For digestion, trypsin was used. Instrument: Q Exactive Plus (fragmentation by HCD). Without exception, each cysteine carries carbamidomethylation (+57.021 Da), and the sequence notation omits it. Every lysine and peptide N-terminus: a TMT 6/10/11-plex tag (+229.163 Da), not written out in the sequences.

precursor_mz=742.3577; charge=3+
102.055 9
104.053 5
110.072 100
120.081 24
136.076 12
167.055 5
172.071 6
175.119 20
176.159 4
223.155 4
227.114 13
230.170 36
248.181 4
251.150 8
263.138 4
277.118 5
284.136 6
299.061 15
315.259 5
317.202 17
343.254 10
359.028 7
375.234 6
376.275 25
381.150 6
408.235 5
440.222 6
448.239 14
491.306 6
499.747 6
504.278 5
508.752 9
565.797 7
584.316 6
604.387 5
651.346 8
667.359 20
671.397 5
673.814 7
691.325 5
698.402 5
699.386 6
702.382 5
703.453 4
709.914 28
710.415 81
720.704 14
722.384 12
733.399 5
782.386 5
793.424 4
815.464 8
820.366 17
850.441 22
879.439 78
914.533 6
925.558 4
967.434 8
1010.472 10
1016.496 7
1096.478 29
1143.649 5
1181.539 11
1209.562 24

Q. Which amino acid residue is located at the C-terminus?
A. R (arginine).

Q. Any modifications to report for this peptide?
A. Yes, the peptide has dioxidation on W1.

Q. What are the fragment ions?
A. 175.119 y1 +R, 667.359 y5, 782.386 y6 +D, 879.439 y7 +P, 440.222 y7^2, 1016.496 y8 +H, 508.752 y8^2, 448.239 b1 +W[Dioxidation], 691.325 b3 +NE, 820.366 b4 +E, 967.434 b5 +F, 1096.478 b6 +E, 1209.562 b7 +L, 673.814 b8^2 +H, 499.747 y8-18^2, 223.155 internal-LH-28, 251.150 internal-LH, 277.118 internal-EF, 102.055 imm. E, 104.053 imm. M, 110.072 imm. H, 120.081 imm. F, 230.170 intact tag

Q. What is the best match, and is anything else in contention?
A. W[Dioxidation]NEEFELHPDTIFMR
Estimated probability: 90%